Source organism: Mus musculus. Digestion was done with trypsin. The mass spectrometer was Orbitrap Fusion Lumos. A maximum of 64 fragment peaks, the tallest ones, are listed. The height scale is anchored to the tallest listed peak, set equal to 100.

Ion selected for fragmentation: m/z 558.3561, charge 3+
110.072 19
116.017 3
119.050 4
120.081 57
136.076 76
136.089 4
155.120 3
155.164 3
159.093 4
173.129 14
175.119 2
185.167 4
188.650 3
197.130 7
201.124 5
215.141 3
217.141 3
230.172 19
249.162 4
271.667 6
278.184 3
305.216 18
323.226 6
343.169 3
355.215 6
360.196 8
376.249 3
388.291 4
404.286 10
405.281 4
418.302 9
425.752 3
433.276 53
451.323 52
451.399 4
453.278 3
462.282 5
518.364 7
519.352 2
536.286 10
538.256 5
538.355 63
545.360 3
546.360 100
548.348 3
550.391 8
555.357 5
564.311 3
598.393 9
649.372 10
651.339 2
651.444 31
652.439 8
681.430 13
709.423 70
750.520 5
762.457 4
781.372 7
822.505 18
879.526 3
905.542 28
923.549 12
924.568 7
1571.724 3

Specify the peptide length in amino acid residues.
The peptide is 9 residues long.

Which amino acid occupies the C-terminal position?
K, that is, lysine.

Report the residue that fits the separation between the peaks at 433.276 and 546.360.
The match is leucine or isoleucine (L/I): gap 113.084, residue mass 113.084.

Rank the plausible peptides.
[TMTpro]-QLYLTVLSK[TMTpro], probability 0.99

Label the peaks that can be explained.
b2+	546.36
immonium Y	136.08
b3+	709.42
y2+	538.36
b1+	433.28
y1+	451.32
y3+	651.44
b5-H2O+	905.54
b4+	822.51
cleaved tag	305.22
internal TV-CO	173.13
a3+	681.43
b5+	923.55
internal LT-H2O	197.13
a2+	518.36
internal TV	201.12
y7-H2O++	555.36
a1+	405.28
internal LT	215.14

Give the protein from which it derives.
Exportin-1 (Xpo1, Q6P5F9), residues 407 to 415.